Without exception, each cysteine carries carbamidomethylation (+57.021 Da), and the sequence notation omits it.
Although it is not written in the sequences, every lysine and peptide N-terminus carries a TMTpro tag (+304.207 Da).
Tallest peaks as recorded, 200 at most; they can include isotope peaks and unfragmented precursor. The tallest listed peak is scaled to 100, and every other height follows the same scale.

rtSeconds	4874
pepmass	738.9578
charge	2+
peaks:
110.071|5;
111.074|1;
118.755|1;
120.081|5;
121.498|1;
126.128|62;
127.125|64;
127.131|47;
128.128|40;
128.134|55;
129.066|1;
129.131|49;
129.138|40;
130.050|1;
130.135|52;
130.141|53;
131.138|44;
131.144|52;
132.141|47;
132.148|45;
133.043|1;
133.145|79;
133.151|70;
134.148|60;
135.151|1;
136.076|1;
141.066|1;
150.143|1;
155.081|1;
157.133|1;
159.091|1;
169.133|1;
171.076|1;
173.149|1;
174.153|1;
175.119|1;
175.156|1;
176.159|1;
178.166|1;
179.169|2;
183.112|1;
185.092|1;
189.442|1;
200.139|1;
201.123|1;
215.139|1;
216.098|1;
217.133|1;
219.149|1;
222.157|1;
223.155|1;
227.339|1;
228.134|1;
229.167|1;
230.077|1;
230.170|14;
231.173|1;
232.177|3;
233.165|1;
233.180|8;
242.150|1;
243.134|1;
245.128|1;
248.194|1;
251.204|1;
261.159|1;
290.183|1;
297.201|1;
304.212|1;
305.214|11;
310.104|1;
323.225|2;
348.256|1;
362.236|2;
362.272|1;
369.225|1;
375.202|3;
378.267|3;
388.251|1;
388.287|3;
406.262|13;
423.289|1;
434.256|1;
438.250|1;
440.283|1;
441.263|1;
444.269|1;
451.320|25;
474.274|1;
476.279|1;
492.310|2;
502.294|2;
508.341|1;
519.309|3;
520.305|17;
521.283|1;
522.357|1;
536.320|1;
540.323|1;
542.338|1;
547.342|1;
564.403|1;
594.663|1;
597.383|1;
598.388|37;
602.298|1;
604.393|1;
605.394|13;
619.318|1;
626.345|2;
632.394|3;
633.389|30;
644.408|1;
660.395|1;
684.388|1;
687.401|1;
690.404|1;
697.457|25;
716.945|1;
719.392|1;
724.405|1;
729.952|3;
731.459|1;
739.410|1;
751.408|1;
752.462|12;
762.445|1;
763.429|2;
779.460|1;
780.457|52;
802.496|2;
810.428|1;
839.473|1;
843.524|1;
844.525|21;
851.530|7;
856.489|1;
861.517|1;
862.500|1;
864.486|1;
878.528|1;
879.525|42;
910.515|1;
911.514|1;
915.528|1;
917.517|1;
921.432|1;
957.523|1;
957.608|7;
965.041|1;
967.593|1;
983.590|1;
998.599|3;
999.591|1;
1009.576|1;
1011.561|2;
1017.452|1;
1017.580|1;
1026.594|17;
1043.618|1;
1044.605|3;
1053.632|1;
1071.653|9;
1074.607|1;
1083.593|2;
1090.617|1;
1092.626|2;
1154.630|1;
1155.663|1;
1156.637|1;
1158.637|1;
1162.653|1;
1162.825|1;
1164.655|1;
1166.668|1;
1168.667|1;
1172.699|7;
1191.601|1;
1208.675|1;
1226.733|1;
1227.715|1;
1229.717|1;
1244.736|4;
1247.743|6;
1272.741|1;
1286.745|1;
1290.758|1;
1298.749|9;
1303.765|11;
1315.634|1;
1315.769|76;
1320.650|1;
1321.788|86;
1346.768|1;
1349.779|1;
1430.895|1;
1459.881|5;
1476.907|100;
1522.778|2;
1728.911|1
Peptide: TNLFVFK
Estimated probability: 80%
Not ruled out: TNIFVFK, probability 20%
Leucine and isoleucine cannot be told apart here.
Fragment annotation under the best match:
451.32 y1 +K
598.39 y2 +F
697.46 y3 +V
844.53 y4 +F
957.61 y5 +L
1071.65 y6 +N
406.26 b1 +T
520.31 b2 +N
633.39 b3 +L
780.46 b4 +F
879.53 b5 +V
1026.59 b6 +F
502.29 b2-H2O
762.45 b4-H2O
763.43 b4-NH3
861.52 b5-H2O
862.50 b5-NH3
1009.58 b6-NH3
378.27 a1
492.31 a2
605.39 a3
752.46 a4
851.53 a5
998.60 a6
729.95 precursor-H2O²⁺
1476.91 precursor
200.14 int. NL-CO
228.13 int. NL
233.17 int. LF-CO
261.16 int. LF
375.20 int. NLF
474.27 int. NLFV
120.08 Imm-F
305.21 whole tag
126.13 reporter ion
127.13 reporter ion
127.13 reporter ion
128.13 reporter ion
128.13 reporter ion
129.13 reporter ion
129.14 reporter ion
130.14 reporter ion
130.14 reporter ion
131.14 reporter ion
131.14 reporter ion
132.14 reporter ion
132.15 reporter ion
133.15 reporter ion
133.15 reporter ion
134.15 reporter ion
135.15 reporter ion

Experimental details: Species of origin: Rattus norvegicus. Sample details: material: hippocampus; time: young adult (8 weeks old at start); tmt mix: ethanol gavage and water gavage rats; fraction: 24. The sample was digested using trypsin. Mass spectrometer used: Q Exactive HF.